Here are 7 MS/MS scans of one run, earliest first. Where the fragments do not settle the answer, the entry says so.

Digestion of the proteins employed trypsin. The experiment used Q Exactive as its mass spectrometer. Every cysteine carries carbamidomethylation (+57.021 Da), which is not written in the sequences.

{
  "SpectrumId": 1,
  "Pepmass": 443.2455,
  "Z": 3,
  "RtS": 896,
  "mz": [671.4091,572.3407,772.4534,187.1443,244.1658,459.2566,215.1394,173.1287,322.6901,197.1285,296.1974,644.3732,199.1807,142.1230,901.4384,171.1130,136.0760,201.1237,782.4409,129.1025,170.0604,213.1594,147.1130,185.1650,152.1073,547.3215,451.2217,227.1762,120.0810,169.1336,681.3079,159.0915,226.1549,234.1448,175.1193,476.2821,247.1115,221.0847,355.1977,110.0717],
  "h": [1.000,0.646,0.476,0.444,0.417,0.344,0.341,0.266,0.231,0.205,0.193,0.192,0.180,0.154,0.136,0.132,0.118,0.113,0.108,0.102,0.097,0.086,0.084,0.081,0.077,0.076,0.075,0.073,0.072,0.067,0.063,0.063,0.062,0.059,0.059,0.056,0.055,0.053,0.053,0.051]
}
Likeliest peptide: LLTVSSHNLESK
P(correct): 0.90
Fragment matches:
- 110.0717: immonium H
- 129.1025: y1-H2O
- 147.1130: y1
- 199.1807: a2
- 227.1762: b2
- 234.1448: y2
- 451.2217: y8^2+
- 901.4384: y8
Probably co-isolated: LTVLSQPK (2+), giving b2 215.1394, y2 244.1658, y4 459.2566, y5 572.3407, y6 671.4091, y7 772.4534

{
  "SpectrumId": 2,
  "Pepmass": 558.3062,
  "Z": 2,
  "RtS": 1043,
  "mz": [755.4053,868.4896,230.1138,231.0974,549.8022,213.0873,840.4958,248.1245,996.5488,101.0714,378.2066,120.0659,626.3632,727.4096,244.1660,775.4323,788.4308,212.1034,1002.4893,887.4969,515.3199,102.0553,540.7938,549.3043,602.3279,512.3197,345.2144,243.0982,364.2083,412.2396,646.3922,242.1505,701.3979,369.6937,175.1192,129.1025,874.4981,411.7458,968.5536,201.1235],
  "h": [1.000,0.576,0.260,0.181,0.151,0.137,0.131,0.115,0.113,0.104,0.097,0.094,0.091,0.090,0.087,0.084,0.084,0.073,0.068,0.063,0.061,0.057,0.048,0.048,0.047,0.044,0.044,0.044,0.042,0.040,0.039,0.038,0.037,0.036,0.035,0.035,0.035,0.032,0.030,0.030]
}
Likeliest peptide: KATQTIQPQT
P(correct): 0.55
Could also be: KATQTIPQQT, probability 0.05
Two adjacent residues could be the other way round.
Fragment matches (top candidate):
- 101.0714: immonium Q
- 102.0553: y1-H2O
- 120.0659: y1
- 230.1138: y2-H2O
- 231.0974: y2-NH3
- 248.1245: y2
- 549.3043: parent-H2O^2+
- 549.8022: parent-NH3^2+
- 626.3632: b6-NH3
- 840.4958: a8
- 868.4896: b8
- 968.5536: a9
- 996.5488: b9

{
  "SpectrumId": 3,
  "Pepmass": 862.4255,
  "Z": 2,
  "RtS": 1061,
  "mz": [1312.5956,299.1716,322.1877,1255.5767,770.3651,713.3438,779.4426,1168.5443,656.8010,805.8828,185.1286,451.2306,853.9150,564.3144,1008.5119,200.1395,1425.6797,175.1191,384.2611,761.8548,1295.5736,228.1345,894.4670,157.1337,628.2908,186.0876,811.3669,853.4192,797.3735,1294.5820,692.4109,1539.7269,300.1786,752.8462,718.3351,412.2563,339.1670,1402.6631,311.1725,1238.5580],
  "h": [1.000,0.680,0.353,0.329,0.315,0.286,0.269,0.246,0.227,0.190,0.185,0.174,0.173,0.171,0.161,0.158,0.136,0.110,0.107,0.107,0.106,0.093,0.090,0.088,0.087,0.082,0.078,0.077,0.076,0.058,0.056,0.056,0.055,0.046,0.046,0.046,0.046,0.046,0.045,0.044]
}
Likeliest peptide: IANLGSCNDSKLEFR
P(correct): 0.99
Fragment matches:
- 157.1337: a2
- 175.1191: y1
- 185.1286: b2
- 186.0876: internal AN
- 200.1395: internal NL-CO
- 228.1345: internal NL
- 299.1716: b3
- 322.1877: y2
- 384.2611: a4
- 412.2563: b4
- 451.2306: y3
- 564.3144: y4
- 628.2908: y10^2+
- 656.8010: y11^2+
- 692.4109: y5
- 713.3438: y12^2+
- 761.8548: y13-NH3^2+
- 770.3651: y13^2+
- 779.4426: y6
- 797.3735: y14-NH3^2+
- 805.8828: y14^2+
- 853.4192: parent-H2O^2+
- 853.9150: parent-NH3^2+
- 894.4670: y7
- 1008.5119: y8
- 1168.5443: y9
- 1238.5580: y10-NH3
- 1255.5767: y10
- 1294.5820: y11-H2O
- 1295.5736: y11-NH3
- 1312.5956: y11
- 1402.6631: b13
- 1425.6797: y12
- 1539.7269: y13

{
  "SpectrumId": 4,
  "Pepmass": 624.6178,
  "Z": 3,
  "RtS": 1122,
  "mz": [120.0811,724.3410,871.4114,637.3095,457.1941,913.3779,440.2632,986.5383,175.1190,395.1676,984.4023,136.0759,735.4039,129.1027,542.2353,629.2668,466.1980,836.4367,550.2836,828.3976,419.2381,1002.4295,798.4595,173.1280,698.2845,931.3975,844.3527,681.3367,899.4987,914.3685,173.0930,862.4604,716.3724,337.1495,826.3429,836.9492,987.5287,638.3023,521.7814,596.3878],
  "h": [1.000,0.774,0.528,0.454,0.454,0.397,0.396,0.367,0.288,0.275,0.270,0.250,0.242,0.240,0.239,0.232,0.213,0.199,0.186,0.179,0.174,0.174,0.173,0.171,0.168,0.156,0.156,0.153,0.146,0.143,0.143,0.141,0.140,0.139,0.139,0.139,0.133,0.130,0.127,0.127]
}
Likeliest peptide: (ac)-SHQFSSQSAFSSMSRR
P(correct): 0.90
Fragment matches:
- 120.0811: immonium F
- 175.1190: y1
- 395.1676: b3
- 457.1941: b8-H2O^2+
- 466.1980: b8^2+
- 542.2353: b4
- 629.2668: b5
- 698.2845: b6-H2O
- 826.3429: b7-H2O
- 844.3527: b7
- 913.3779: b8-H2O
- 914.3685: b8-NH3
- 931.3975: b8
- 1002.4295: b9

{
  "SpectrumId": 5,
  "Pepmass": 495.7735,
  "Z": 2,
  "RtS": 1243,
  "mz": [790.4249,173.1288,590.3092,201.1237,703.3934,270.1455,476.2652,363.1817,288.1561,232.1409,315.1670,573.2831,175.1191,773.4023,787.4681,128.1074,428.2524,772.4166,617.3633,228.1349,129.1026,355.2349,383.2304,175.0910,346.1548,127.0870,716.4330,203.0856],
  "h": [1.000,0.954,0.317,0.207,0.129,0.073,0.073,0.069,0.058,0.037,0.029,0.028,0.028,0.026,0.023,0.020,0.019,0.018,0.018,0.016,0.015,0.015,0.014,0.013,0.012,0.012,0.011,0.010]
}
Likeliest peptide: SISINLMGR
P(correct): 0.99
Fragment matches:
- 173.1288: a2
- 175.1191: y1
- 201.1237: b2
- 228.1349: internal IN
- 232.1409: y2
- 270.1455: b3-H2O
- 288.1561: b3
- 315.1670: internal SIN
- 346.1548: y3-NH3
- 363.1817: y3
- 383.2304: b4-H2O
- 428.2524: internal ISIN
- 476.2652: y4
- 573.2831: y5-NH3
- 590.3092: y5
- 703.3934: y6
- 772.4166: y7-H2O
- 773.4023: y7-NH3
- 790.4249: y7

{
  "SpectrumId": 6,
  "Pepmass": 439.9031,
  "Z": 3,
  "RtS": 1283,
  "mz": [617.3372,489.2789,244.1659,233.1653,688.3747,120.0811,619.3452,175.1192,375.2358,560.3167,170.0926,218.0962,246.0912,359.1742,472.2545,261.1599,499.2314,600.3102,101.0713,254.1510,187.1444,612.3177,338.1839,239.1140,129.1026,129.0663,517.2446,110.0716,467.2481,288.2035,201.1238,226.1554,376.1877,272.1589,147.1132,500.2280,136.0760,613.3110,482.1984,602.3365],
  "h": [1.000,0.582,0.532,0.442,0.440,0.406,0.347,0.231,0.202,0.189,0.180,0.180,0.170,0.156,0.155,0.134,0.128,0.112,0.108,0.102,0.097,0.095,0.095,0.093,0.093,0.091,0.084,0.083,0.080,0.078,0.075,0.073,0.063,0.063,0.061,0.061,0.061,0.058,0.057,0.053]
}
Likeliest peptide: NMLGTLAGANSLR
P(correct): 0.99
Fragment matches:
- 101.0713: internal AG-CO
- 129.0663: internal AG
- 175.1192: y1
- 201.1238: internal SL
- 218.0962: a2
- 246.0912: b2
- 254.1510: internal LGT-H2O
- 272.1589: internal LGT
- 288.2035: y2
- 359.1742: b3
- 375.2358: y3
- 472.2545: y4-NH3
- 489.2789: y4
- 499.2314: b5-H2O
- 517.2446: b5
- 560.3167: y5
- 600.3102: y6-NH3
- 602.3365: y12^2+
- 612.3177: b6-H2O
- 617.3372: y6
- 688.3747: y7

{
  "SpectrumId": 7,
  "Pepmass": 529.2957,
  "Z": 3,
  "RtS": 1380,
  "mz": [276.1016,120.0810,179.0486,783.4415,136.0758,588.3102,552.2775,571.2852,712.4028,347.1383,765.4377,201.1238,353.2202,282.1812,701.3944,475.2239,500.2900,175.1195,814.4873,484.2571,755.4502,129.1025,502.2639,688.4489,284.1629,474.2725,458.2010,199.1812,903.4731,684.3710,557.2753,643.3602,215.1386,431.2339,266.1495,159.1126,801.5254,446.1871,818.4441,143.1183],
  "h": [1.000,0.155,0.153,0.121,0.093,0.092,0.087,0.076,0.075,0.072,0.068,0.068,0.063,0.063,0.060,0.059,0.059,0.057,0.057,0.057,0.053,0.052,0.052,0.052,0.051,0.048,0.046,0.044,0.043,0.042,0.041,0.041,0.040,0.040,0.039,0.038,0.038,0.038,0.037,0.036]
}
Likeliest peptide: MTNAQIILLIDNAR
P(correct): 0.90
Fragment matches:
- 175.1195: y1
- 347.1383: b3
- 458.2010: y4-NH3
- 475.2239: y4
- 571.2852: y5-NH3
- 588.3102: y5
- 684.3710: y6-NH3
- 701.3944: y6
- 814.4873: y7